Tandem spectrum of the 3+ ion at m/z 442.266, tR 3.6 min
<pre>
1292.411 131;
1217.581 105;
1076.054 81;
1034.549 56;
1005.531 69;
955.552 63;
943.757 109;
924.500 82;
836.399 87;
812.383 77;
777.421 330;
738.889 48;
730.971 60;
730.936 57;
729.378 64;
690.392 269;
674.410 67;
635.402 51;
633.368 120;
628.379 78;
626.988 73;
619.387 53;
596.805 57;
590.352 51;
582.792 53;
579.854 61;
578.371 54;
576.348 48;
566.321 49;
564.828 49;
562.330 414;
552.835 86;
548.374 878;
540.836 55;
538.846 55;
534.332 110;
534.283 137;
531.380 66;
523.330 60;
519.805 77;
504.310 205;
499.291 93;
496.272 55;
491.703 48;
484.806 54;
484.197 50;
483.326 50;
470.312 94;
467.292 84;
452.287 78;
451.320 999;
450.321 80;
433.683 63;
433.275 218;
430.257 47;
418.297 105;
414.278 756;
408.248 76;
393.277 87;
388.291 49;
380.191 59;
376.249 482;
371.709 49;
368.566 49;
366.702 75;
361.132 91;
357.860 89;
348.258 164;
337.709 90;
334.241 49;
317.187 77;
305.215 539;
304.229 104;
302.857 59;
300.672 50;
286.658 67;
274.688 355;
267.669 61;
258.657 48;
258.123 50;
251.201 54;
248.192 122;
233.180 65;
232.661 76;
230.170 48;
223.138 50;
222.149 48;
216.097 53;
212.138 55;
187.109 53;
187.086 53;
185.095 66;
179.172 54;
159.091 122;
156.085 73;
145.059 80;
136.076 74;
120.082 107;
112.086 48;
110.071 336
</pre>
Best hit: [TMTpro]-AWAGSPK[TMTpro], confident, 99%
Elemental formula: C49[13C]14H99N11[15N]4O15
Explained intensity: 43%
Backbone bonds with an ion: 6 of 6
From protein: D-3-phosphoglycerate dehydrogenase (PHGDH, O43175)
Residues: 345-351
Measured neutral mass: 1323.776 Da
Assignments:
| m/z | ion |
|---|---|
| 159.091 | imm W |
| 216.097 | AGS internal |
| 274.688 | y2++ |
| 305.215 | intact tag |
| 317.187 | y6+++ |
| 337.709 | y4-H2O++ |
| 348.258 | a1 |
| 376.249 | b1 |
| 451.320 | y1 |
| 534.332 | a2 |
| 548.374 | y2 |
| 562.330 | b2 |
| 633.368 | b3 |
| 635.402 | y3 |
| 674.410 | y4-H2O |
| 690.392 | b4 |
| 777.421 | b5 |

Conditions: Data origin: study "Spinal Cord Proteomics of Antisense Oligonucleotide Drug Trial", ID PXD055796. The biological source of the sample is Homo sapiens. Experimental condition: run type: fraction series; material: spinal cord tissue; extract: high-pH reversed-phase peptide fraction; fraction: 28. Proteolysis was carried out with trypsin. The measurements used Orbitrap Astral as the mass spectrometer and HCD for fragmentation.